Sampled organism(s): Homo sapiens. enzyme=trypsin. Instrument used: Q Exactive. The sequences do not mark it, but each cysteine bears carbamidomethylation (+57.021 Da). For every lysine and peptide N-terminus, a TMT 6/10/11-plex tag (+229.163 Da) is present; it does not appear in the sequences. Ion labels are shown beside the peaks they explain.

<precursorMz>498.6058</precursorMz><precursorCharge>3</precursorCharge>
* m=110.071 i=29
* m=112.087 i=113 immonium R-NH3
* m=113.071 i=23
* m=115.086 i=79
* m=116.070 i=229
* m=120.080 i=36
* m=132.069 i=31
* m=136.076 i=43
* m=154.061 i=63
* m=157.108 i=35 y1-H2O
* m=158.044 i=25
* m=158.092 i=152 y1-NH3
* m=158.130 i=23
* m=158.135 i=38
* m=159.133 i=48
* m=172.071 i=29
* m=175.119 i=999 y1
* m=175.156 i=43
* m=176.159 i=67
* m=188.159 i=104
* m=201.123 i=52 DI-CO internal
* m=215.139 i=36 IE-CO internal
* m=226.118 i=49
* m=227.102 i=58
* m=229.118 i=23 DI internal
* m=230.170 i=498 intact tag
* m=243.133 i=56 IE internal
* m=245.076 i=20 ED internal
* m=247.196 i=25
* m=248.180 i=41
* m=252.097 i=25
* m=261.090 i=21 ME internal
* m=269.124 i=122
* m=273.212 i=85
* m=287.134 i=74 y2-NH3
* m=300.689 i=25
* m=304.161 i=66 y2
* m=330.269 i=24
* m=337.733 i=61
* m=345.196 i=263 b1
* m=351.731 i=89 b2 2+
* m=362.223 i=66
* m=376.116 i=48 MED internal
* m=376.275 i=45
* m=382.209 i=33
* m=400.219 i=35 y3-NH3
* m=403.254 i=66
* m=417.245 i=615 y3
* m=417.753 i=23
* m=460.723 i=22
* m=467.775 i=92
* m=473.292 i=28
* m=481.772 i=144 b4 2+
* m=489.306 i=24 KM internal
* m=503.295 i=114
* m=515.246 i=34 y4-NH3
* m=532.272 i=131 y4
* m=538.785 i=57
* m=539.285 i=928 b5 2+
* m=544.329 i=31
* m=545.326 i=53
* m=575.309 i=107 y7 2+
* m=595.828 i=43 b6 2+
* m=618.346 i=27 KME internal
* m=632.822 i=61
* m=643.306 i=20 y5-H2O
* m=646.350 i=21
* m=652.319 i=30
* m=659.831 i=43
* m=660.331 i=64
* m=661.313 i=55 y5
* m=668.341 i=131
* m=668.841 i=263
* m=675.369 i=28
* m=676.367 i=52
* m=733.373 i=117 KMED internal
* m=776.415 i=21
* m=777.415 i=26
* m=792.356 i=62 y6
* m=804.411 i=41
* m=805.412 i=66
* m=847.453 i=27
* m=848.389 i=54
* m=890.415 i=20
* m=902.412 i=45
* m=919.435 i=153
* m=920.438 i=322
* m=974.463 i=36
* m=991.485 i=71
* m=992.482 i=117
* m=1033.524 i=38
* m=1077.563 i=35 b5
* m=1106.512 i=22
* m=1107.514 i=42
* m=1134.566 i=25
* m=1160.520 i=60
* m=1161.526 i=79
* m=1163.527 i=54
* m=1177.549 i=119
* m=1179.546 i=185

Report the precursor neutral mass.
The calculation (m/z − 1.00728) × 3 returns 1492.796 Da.

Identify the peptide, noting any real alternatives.
DKMEDIER (confident)

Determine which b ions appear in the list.
b1, b2, b4, b5 and b6.

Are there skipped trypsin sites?
Uncut after K2; total 1.

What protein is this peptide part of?
Structural maintenance of chromosomes protein 3 (SMC3, Q9UQE7), residues 265 to 272.